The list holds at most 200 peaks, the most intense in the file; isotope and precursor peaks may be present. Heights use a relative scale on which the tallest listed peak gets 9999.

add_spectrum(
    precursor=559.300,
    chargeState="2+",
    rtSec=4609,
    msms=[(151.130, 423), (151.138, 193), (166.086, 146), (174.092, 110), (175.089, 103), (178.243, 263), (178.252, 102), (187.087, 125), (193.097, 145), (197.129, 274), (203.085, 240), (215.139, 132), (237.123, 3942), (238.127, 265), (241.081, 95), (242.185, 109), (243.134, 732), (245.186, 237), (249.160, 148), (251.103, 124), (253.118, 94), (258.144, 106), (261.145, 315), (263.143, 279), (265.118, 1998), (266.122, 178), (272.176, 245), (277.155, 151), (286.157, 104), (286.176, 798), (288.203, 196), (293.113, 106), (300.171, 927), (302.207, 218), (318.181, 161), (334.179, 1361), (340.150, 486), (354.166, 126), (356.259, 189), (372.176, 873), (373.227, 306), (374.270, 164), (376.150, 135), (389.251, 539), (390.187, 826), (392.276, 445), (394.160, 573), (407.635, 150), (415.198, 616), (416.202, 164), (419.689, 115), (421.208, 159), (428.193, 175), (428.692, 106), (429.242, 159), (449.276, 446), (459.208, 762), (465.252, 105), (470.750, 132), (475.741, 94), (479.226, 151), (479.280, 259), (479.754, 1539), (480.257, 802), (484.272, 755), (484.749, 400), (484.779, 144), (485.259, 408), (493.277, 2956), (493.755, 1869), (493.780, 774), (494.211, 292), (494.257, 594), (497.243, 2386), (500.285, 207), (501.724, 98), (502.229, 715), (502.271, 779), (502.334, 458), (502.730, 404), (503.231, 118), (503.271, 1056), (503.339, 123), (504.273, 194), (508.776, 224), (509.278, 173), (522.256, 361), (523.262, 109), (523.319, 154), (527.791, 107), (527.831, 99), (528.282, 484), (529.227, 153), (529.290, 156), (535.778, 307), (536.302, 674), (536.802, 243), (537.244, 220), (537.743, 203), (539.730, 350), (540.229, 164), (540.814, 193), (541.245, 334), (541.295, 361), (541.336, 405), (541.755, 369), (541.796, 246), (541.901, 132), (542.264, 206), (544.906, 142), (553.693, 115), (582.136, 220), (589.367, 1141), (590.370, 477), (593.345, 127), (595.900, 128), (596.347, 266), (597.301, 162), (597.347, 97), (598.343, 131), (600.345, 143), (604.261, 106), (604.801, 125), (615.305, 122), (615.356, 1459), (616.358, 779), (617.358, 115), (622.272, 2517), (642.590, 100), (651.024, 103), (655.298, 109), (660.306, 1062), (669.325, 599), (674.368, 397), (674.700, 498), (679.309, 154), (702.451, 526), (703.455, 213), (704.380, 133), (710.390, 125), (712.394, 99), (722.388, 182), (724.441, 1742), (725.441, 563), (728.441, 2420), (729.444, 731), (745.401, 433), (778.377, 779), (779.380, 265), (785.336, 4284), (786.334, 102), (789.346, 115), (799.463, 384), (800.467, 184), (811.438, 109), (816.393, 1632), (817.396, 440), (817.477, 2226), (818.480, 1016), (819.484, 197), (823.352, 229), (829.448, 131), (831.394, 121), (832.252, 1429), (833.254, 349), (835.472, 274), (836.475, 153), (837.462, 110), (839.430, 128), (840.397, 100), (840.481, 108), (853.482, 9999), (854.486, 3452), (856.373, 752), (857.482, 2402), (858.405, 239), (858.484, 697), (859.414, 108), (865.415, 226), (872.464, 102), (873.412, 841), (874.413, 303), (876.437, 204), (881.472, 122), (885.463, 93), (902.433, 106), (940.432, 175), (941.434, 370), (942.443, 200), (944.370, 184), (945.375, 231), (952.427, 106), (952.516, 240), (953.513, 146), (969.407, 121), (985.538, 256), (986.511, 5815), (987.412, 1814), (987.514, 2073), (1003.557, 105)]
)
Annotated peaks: 237.123 [a2]; 238.127 [a2+i]; 245.186 [y2]; 253.118 [b4-NH3(2+)]; 265.118 [b2]; 266.122 [b2+i]; 302.207 [y3]; 318.181 [internal FGL]; 376.150 [b3-H2O]; 394.160 [b3]; 421.208 [internal YEK]; 449.276 [y4]; 465.252 [internal FFGL]; 480.257 [internal KFFG]; 484.749 [b8-H2O(2+)]; 493.755 [b8(2+)]; 494.257 [a4]; 508.776 [y8(2+)]; 509.278 [y8(2+)+i]; 522.256 [b4]; 523.262 [b4+i]; 596.347 [y5]; 597.347 [y5+i]; 669.325 [b5]; 724.441 [y6]; 725.441 [y6+i]; 816.393 [b6]; 817.396 [b6+i]; 835.472 [y7-H2O]; 836.475 [y7-H2O+i]; 853.482 [y7]; 854.486 [y7+i]; 873.412 [b7]; 874.413 [b7+i]
Candidate: TYEKFFGLL
Posterior probability: 99%
Modifications: none; Intensity explained: 30%; Backbone bonds with an ion: 8 of 8; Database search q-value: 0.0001; Protein: Pre-mRNA-splicing factor CWC22 homolog (CWC22, Q9HCG8); Residues: 502-510; Organism: Homo sapiens
Probably co-isolated: KLMELLEEI [z=2] - 242.185 [b2]; 261.145 [y2]; 373.227 [b3]; 390.187 [y3]; 502.271 [b4]; 503.271 [y4]; 615.356 [b5]; 616.358 [y5]; 728.441 [b6]; 745.401 [y6]; 857.482 [b7]; 876.437 [y7]

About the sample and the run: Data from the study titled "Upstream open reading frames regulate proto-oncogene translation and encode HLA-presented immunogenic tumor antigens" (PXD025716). The biological source of the sample is Homo sapiens. HLA class I immunoaffinity purification with pan-HLA antibody W6/32 from CD34-enriched progenitor cells; peptides separated on 25 cm PepMap nano-LC column, 90 min gradient, Orbitrap Fusion Lumos, data-dependent top-speed CID, m/z 400–650. Undigested sample; no protease applied. Method used for fragmentation: CID.